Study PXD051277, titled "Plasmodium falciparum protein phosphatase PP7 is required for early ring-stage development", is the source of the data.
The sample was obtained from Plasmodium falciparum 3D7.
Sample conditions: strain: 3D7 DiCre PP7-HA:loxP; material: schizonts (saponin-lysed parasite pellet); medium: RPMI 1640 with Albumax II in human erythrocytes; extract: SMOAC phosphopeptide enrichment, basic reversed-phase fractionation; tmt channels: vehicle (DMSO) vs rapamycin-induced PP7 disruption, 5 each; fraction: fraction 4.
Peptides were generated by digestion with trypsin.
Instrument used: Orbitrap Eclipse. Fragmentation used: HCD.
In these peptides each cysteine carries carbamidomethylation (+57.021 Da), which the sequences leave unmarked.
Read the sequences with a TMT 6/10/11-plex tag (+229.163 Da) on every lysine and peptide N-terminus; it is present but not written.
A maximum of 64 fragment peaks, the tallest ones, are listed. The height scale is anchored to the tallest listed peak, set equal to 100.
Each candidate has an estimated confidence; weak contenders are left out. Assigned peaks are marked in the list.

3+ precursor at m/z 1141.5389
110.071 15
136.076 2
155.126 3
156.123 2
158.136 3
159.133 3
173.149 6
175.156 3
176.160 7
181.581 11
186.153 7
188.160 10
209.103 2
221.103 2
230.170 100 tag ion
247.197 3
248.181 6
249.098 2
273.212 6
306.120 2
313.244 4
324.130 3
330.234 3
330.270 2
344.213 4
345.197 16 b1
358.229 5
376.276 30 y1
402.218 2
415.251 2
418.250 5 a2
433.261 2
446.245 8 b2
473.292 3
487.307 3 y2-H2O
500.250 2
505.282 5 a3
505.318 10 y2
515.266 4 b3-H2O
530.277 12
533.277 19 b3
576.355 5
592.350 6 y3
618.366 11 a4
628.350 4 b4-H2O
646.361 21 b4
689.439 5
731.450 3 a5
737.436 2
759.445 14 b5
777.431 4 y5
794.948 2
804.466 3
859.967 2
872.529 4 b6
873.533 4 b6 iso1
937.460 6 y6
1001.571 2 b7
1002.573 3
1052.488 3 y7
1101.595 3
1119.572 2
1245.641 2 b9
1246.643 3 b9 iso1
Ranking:
* DTSLIIEEDKDEDS(ph)ELDCGQSEK	high, 99%
Mods: phosphorylation on S14 | Intensity explained: 63% | Bond coverage: 14 of 22 | Protein: Serine/threonine-protein phosphatase (PF3D7_0925400, Q8I2Q4) | Residues: 43-65 | Neutral mass: 3421.595 Da | Order not shown by the fragments: E8-D9, K10-L16, G19-Q20